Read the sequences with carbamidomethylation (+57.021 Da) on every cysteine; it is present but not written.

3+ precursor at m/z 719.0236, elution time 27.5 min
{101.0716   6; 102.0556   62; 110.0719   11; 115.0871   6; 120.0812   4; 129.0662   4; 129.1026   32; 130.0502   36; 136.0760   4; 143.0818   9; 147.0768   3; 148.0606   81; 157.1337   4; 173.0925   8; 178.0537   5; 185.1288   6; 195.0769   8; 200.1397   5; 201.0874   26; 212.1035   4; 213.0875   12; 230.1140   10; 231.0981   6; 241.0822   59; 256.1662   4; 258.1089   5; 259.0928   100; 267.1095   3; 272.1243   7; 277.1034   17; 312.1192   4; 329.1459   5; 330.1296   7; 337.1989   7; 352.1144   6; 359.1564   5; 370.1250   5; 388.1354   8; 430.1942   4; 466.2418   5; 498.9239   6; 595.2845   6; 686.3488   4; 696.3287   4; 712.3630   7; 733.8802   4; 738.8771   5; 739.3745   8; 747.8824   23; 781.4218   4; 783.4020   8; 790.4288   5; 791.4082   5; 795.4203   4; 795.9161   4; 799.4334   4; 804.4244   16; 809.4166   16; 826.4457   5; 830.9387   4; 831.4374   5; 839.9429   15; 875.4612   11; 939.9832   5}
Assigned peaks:
148.0606 y1
277.1034 y2
200.1397 b2
337.1989 b3
466.2418 b4
595.2845 b5
696.3287 b6
809.4166 b7
712.3630 b12++
747.8824 b13++
804.4244 b14++
839.9429 b15++
875.4612 b16++
939.9832 b17++
130.0502 y1-H2O
259.0928 y2-H2O
388.1354 y3-H2O
791.4082 b7-H2O
738.8771 b13-H2O++
739.3745 b13-NH3++
795.4203 b14-H2O++
795.9161 b14-NH3++
830.9387 b15-H2O++
831.4374 b15-NH3++
781.4218 a7
115.0871 int(AA-CO)
143.0818 int(AA)
157.1337 int(AL-CO)
173.0925 int(EA-CO)
185.1288 int(AL)
201.0874 int(EA)
212.1035 int(QT-H2O)
213.0875 int(ET-H2O)
230.1140 int(QT)
231.0981 int(ET)
256.1662 int(ALA)
258.1089 int(QE)
267.1095 int(HE)
272.1243 int(AAE)
312.1192 int(AEE-H2O)
329.1459 int(QEA)
330.1296 int(AEE)
359.1564 int(TQE)
430.1942 int(TQEA)
101.0716 Q immonium
102.0556 E immonium
110.0719 H immonium
Call: KAHEETIKQTQEALAAEEE (very high)
Chemical formula: C90H147N25O36 | Calculated mass: 2154.0441 Da | Precursor mass error: +2.3 ppm | Matched intensity: 79% | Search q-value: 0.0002 | Measured neutral mass: 2154.049 Da

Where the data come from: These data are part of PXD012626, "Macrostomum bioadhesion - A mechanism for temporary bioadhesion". Sample from Macrostomum lignano. The sample: strain: DV1; material: tail tissue; extract: deglycosylated. Enzyme: Lys-N. Instrument and fragmentation method: Q Exactive, HCD.